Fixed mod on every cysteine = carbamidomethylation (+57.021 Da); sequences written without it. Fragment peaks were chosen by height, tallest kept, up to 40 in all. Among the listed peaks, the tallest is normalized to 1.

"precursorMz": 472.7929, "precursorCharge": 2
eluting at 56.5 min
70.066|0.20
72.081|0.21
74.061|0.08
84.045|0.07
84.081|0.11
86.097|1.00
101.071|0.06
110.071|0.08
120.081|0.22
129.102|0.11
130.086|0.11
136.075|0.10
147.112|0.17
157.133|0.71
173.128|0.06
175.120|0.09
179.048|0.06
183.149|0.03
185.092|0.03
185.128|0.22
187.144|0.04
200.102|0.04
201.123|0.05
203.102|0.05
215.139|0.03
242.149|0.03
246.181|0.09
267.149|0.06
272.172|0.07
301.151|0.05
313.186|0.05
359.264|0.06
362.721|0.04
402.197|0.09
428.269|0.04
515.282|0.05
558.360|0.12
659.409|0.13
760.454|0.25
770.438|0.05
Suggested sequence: ALTTAQIVK
Reliability: confident, 99%
Modified residues: none | Elemental formula: C42H77N11O13 | Calculated mass: 943.5702 Da | Precursor mass error: +1.1 ppm | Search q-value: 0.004 | Organism: Mus musculus | Order not fixed by the main ion series: A1-L2, A5-Q6
Peaks accounted for: 147.112 (y1) | 246.181 (y2) | 359.264 (y3) | 558.360 (y5) | 659.409 (y6) | 760.454 (y7) | 185.128 (b2) | 129.102 (y1-H2O) | 130.086 (y1-NH3) | 428.269 (y8-H2O++) | 157.133 (a2) | 185.092 (internal-TT-H2O) | 187.144 (internal-LT-CO) | 200.102 (internal-AQ) | 203.102 (internal-TT) | 215.139 (internal-LT) | 242.149 (internal-QI) | 301.151 (internal-TAQ) | 313.186 (internal-AQI) | 402.197 (internal-TTAQ) | 72.081 (imm(V)) | 74.061 (imm(T)) | 84.045 (imm(Q-NH3)) | 84.081 (imm(K-NH3)) | 86.097 (imm(L/I)) | 101.071 (imm(Q))

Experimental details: Organism: Mus musculus. Experimental condition: genotype: wild type. The protein sample was treated with trypsin for digestion. Instrument and fragmentation method: Q Exactive Plus, HCD.